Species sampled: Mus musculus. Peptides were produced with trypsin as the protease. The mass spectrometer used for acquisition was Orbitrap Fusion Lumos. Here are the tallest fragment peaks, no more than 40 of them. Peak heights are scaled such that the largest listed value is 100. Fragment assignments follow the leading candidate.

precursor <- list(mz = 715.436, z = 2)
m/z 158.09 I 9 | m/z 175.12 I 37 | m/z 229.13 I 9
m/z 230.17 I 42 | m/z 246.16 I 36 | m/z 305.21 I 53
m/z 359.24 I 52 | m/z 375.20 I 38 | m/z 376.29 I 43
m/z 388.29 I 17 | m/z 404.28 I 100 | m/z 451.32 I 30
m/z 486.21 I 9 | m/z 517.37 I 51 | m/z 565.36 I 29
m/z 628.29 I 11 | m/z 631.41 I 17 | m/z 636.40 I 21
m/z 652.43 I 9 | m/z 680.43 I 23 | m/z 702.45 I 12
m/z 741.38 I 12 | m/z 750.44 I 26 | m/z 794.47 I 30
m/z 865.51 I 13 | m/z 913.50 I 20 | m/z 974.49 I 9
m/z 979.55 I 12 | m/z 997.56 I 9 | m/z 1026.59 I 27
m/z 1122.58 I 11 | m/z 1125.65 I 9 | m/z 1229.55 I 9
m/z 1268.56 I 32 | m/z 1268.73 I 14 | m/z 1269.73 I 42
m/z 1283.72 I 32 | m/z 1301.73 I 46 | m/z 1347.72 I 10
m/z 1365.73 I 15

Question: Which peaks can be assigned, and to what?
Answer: {"451.32": "y1 +K[+304.2071]", "565.36": "y2 +N", "636.40": "y3 +A", "750.44": "y4 +N", "913.50": "y5 +Y", "1026.59": "y6 +L", "404.28": "b1 +[+304.2071]-V", "517.37": "b2 +L", "680.43": "b3 +Y", "794.47": "b4 +N", "865.51": "b5 +A", "979.55": "b6 +N", "376.29": "a1", "652.43": "a3", "305.21": "cleaved tag"}

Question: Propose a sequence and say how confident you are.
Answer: [+304.2071]-VLYNANK[+304.2071]
Match confidence: almost certain, 99%

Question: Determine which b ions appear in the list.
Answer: b1, b2, b3, b4, b5 and b6.

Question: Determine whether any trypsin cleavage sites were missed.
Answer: The peptide contains none.

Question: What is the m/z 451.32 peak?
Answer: The ion y1 gives the peak at m/z 451.32; it corresponds to the last residue (K), charge 1+.